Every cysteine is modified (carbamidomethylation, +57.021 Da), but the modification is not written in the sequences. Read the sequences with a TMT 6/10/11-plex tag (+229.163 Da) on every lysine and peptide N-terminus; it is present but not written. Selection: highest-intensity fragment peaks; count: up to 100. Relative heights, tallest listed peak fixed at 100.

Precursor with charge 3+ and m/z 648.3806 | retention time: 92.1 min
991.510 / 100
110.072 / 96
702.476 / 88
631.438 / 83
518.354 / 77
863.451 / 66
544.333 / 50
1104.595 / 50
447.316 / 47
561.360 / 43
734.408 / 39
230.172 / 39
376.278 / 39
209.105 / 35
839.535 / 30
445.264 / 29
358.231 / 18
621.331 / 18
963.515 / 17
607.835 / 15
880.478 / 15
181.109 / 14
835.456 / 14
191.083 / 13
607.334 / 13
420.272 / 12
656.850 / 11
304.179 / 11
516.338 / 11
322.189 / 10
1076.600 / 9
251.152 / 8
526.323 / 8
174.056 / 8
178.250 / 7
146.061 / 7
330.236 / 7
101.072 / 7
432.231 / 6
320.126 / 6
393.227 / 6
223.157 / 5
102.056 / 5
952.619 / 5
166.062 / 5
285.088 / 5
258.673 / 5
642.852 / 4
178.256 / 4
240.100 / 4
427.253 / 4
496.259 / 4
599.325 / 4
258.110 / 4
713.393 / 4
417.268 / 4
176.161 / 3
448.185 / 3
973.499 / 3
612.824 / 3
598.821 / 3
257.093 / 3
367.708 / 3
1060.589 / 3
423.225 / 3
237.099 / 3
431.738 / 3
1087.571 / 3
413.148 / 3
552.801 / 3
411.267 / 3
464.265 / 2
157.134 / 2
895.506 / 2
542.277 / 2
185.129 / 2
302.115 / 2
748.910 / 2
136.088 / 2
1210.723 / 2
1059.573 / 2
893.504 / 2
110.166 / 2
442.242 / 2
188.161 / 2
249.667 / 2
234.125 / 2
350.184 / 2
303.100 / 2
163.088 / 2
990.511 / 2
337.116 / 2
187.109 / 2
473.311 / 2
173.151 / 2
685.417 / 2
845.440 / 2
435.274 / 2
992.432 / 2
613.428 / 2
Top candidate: QSVW[Trp->Kynurenin]EQIHALAAK, 0.90
Chemical formula: C82[13C]8H145N21[15N]2O24
Precursor error: +8.1 ppm
Cleavages seen: 12 of 12
Protein: Glycine--tRNA ligase beta subunit (glyS, B8FUJ0)
Location: 221-233
Species: Desulfitobacterium hafniense
Annotated peaks: imm(Q) (101.072); imm(E) (102.056); imm(H) (110.072); int(AL-CO) (157.134); int(HA-CO) (181.109); int(AL) (185.129); int(SV) (187.109); int(HA) (209.105); int(IH-CO) (223.157); whole tag (230.172); int(EQ-H2O) (240.100); int(IH) (251.152); int(EQ) (258.110); int(W[Trp->Kynurenin]E-H2O) (302.115); int(W[Trp->Kynurenin]E) (320.126); int(IHA) (322.189); a1 (330.236); b1 (358.231); y1 (376.278); int(HALA) (393.227); a2 (417.268); y6++ (420.272); b2-H2O (427.253); int(IHAL) (435.274); b2 (445.264); y2 (447.316); int(W[Trp->Kynurenin]EQ) (448.185); a3 (516.338); y3 (518.354); b3-H2O (526.323); b3 (544.333); b8-NH3++ (612.824); y4-H2O (613.428); b8++ (621.331); y4 (631.438); b9++ (656.850); y5 (702.476); b10++ (713.393); b4 (734.408); b11++ (748.910); a5 (835.456); y6 (839.535); b5-H2O (845.440); b5 (863.451); y7 (952.619); a6 (963.515); b6-H2O (973.499); b6 (991.510); a7 (1076.600); b7-NH3 (1087.571); b7 (1104.595)

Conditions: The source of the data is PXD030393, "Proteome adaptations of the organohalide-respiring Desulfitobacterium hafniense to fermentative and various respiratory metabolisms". The sample under study is from Desulfitobacterium hafniense DCB-2. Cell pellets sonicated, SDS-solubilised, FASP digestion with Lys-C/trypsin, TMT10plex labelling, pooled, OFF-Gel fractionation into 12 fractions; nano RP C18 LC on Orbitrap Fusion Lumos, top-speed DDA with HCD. Sample details: strain: DCB-2; material: cells; extract: OFF-Gel peptide fraction; fraction: 09. The protease here was trypsin. Instrument and fragmentation method: Orbitrap Fusion Lumos, HCD.